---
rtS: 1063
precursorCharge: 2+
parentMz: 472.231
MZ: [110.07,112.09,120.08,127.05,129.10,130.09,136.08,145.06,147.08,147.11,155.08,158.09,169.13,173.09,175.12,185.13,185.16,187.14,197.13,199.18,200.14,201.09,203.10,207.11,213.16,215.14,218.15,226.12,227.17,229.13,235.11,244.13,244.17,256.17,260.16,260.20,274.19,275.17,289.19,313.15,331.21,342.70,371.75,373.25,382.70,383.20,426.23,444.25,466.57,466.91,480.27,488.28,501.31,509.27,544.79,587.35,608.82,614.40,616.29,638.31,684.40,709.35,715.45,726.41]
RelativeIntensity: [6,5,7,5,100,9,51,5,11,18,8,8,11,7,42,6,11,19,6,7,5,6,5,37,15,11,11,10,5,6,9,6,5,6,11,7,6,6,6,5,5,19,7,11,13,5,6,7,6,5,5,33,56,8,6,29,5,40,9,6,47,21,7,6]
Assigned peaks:
y1-H2O: 129.10
imm(Y): 136.08
a2: 207.11
y7: 709.35
y1: 147.11
y2: 218.15
y1-NH3: 130.09
b2: 235.11
y5: 509.27
imm(F): 120.08
y3: 275.17
y6: 638.31
y2-H2O: 200.14
Candidates:
#1 AYAESFGAK	0.99
Modifications: none; Calculated monoisotopic mass: 942.4447 Da; Matched intensity: 33%; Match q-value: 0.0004; Neutral mass: 942.447 Da
Probably mixed in: GSNPVDVVR (2+), giving b2 145.06, y1 175.12, y2 274.19, y3 373.25, y4 488.28, y5 587.35, y6 684.40

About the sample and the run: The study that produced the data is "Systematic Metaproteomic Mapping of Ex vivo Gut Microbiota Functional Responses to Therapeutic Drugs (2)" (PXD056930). The sample: organism: human gut metagenome; material: feces (ex vivo cultured gut microbiota). The enzyme used for digestion was trypsin. Acquisition: HCD on Orbitrap Exploris 480.